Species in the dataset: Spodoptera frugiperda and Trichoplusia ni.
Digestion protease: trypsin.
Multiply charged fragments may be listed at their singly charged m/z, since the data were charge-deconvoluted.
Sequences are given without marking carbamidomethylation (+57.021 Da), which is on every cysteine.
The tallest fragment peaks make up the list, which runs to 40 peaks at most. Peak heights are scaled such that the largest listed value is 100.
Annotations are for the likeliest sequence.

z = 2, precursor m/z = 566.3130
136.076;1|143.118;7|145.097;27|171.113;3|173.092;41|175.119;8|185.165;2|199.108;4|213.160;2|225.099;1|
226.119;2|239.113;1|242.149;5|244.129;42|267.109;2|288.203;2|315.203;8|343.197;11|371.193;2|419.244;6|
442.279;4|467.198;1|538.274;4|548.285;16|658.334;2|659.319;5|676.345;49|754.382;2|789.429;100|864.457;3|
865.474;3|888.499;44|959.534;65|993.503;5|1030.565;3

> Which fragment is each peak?
- int(AV-CO), 143.12
- a2+, 145.10
- int(AV), 171.11
- b2+, 173.09
- y1+, 175.12
- int(VI-CO), 185.17
- int(VI), 213.16
- b3-H2O+, 226.12
- int(IQ), 242.15
- b3+, 244.13
- y2+, 288.20
- a4+, 315.20
- b4+, 343.20
- int(IQE), 371.19
- y3+, 419.24
- y4+, 548.29
- y5-H2O+, 658.33
- y5-NH3+, 659.32
- y5+, 676.35
- y6+, 789.43
- y7+, 888.50
- y8+, 959.53
- y9+, 1030.57

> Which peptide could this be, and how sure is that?
TAAVIQEMLR 99%